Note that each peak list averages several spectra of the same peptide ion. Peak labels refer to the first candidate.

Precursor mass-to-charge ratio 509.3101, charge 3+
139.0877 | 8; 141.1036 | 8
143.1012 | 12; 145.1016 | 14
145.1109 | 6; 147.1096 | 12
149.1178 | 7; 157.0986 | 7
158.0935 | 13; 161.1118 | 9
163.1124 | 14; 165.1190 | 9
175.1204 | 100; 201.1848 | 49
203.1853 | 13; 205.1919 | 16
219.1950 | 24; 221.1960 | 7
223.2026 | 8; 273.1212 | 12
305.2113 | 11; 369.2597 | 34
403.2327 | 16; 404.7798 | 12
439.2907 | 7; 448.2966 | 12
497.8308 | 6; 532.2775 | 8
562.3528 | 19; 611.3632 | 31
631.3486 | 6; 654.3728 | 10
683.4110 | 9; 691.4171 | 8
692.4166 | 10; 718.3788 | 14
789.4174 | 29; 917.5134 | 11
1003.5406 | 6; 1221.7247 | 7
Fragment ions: 175.12 = y1; 403.23 = y3; 532.28 = y4; 631.35 = y5; 718.38 = y6; 789.42 = y7; 369.26 = b1++; 404.78 = b2++; 448.30 = b3++; 497.83 = b4++; 562.35 = b5++; 158.09 = y1-NH3; 273.12 = y2-NH3; 439.29 = b3-H2O++; 305.21 = intact tag
What it could be:
* (+304.21)-K(+304.21)ASVEIDR (99%)
Modified residues: an iTRAQ 8-plex tag on the N-terminus and an iTRAQ 8-plex tag on K1
Matched intensity: 49%
Bond coverage: 6 of 7

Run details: The sample was prepared from Escherichia coli. How were the ions fragmented? By HCD.